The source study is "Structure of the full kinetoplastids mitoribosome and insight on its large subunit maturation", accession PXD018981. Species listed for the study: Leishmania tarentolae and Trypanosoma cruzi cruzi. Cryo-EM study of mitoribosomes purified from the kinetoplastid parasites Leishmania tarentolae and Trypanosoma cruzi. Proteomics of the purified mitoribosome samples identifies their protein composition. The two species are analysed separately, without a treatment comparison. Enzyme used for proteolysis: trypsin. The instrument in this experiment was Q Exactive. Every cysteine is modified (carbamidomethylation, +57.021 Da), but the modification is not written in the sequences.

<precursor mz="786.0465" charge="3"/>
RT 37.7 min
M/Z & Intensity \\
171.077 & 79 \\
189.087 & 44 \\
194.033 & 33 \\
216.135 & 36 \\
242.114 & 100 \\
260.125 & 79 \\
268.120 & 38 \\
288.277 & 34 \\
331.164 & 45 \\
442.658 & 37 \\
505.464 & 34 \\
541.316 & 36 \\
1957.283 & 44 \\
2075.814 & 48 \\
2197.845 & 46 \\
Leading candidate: STAASKDAVEDGNNAHTDQRLR
Match confidence: about even
Neutral mass: 2355.118 Da
Ions assigned:
b3-H2O 242.114
b3 260.125
b2-H2O 171.077
b4 331.164
b2 189.087
int. SK 216.135